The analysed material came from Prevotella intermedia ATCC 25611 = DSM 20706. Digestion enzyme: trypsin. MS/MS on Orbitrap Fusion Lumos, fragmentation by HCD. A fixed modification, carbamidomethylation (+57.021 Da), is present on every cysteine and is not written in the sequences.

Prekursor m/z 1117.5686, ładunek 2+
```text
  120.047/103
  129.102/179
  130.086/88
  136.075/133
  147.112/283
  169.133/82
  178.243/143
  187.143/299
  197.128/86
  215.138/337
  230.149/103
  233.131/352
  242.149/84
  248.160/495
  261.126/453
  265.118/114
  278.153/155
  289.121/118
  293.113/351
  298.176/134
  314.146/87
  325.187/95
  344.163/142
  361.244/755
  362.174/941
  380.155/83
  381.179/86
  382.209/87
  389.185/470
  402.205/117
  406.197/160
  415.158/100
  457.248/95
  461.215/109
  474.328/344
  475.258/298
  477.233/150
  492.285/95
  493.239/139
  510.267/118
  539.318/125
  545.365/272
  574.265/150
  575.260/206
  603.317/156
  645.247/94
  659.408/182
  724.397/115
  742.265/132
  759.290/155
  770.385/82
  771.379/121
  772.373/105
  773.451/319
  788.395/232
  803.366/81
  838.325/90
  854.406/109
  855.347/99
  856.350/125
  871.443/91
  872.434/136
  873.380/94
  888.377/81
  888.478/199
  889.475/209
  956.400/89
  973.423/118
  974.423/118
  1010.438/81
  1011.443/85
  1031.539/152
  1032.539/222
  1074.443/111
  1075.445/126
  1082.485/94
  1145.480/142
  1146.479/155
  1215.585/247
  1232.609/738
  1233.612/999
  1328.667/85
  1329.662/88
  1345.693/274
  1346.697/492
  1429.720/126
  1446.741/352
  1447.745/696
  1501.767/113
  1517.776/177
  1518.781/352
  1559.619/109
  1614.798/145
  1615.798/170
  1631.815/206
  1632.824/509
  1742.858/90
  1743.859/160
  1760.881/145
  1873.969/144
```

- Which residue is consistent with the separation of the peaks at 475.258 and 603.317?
  The gap equals 128.059 and corresponds to glutamine (Q), which has a residue mass of 128.059.

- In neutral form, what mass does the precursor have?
  Applying (m/z − 1.00728) × 2 yields 2233.123 Da.

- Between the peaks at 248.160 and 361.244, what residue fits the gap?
  The residue matching the gap of 113.084 is leucine or isoleucine (L/I), residue mass 113.084.

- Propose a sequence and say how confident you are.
  1. TLM(+15.99)LQNATINSE(+14.02)DNNAILTK, 0.85

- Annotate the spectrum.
  y1: 147.112
y2: 248.160
y3: 361.244
y4: 474.328
y5: 545.365
y6: 659.408
y7: 773.451
y8: 888.478
y9: 1031.539
y11: 1232.609
y12: 1345.693
y13: 1446.741
y14: 1517.776
y15: 1631.815
b2: 215.138
b3: 362.174
b4: 475.258
b5: 603.317
b7: 788.395
y1-H2O: 129.102
y1-NH3: 130.086
y2-H2O: 230.149
y11-NH3: 1215.585
y13-NH3: 1429.720
y15-NH3: 1614.798
y16-NH3: 1742.858
b2-H2O: 197.128
b3-CH4SO: 298.176
b3-H2O: 344.163
b4-H2O: 457.248
b5-CH4SO: 539.318
b7-CH4SO: 724.397
b7-H2O: 770.385
a2: 187.143
internal-LM(+15.99)-CO: 233.131
internal-LQ: 242.149
internal-LM(+15.99): 261.126
internal-QNA: 314.146
internal-M(+15.99)LQ: 389.185
internal-DNNA: 415.158
y8 isotope: 889.475
y11 isotope: 1233.612
y15-NH3 isotope: 1615.798
y16-NH3 isotope: 1743.859

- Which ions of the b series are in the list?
  b2, b3, b4, b5 and b7.

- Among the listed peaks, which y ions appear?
  y1, y2, y3, y4, y5, y6, y7, y8, y9, y11, y12, y13, y14 and y15.

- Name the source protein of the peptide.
  Peptidase (PIOMA14_II_0413, A0A0S3UN39), residues 68 to 87; number of other genes with the same peptide: 1.